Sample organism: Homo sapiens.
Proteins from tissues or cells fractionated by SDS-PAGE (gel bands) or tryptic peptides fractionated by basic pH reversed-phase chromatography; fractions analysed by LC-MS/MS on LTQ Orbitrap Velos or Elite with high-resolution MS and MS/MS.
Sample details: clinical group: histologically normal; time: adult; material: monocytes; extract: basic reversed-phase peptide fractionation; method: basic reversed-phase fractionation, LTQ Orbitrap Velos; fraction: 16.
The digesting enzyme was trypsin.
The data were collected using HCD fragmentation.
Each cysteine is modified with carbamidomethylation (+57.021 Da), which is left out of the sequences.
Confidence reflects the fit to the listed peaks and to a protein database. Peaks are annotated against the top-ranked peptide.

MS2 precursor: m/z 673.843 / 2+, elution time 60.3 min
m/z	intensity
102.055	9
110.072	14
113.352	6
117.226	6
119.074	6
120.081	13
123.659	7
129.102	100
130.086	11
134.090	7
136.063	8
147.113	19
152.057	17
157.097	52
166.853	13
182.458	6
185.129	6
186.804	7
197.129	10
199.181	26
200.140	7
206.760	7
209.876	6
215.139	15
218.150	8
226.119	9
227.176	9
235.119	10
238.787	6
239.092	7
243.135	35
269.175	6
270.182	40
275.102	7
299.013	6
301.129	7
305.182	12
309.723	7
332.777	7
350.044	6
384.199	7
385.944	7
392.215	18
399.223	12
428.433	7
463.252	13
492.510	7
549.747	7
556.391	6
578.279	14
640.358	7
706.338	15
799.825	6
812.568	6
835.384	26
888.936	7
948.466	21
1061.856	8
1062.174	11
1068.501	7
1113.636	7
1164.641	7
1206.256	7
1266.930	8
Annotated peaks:
147.11 y1 +K
218.15 y2 +A
305.18 y3 +S
392.22 y4 +S
463.25 y5 +A
578.28 y6 +D
706.34 y7 +Q
835.38 y8 +E
948.47 y9 +L
157.10 b1 +(carb)-L
270.18 b2 +L
399.22 b3 +E
130.09 y1-NH3
200.14 y2-H2O
129.10 a1
215.14 internal LE-CO
243.14 internal LE
102.06 immonium E
Candidate peptides:
1. (carb)-LLELEQDASSAK, 0.99
Bond coverage: 11 of 11
Organism: Homo sapiens
Precursor neutral mass: 1345.671 Da